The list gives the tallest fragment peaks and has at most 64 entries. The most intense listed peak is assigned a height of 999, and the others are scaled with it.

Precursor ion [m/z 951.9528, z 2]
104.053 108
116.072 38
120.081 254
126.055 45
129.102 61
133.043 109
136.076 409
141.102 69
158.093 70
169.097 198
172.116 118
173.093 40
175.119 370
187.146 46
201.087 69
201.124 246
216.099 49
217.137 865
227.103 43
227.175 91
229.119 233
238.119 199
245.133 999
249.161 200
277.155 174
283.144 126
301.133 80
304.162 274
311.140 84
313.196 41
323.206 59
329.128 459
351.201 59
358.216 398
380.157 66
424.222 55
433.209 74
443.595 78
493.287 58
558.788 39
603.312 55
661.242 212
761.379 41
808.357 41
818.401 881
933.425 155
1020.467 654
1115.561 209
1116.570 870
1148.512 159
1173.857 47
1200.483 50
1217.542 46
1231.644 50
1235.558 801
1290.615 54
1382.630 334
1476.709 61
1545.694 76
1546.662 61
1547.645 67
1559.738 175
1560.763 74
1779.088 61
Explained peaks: 175.12 (y1), 304.16 (y2), 433.21 (y3), 603.31 (y5), 761.38 (y7), 818.40 (y8), 933.43 (y9), 1020.47 (y10), 1148.51 (y11), 1235.56 (y12), 1382.63 (y13), 1545.69 (y14), 245.13 (b2), 358.22 (b3), 158.09 (y1-NH3), 1217.54 (y12-H2O), 217.14 (a2), 216.10 (internal-SQ), 227.18 (internal-LL), 249.16 (internal-LY-CO), 277.16 (internal-LY), 283.14 (internal-YF-CO), 311.14 (internal-YF), 424.22 (internal-LYF), 104.05 (Imm-M), 120.08 (Imm-F), 136.08 (Imm-Y)
Sequences that fit:
- MLLYFSQSDGGTGIEER - 0.99
Precursor error: +4.3 ppm
Share of listed intensity explained: 63%
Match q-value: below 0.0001
Protein: GerMN domain-containing protein (HMPREF9195_02105, A0AA87TE97)
Residues: 35-51
Measured neutral mass: 1901.891 Da

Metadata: Conditions of this sample: material: cell pellet. Protease for the digest: trypsin. Mass spectrometer used: Q Exactive.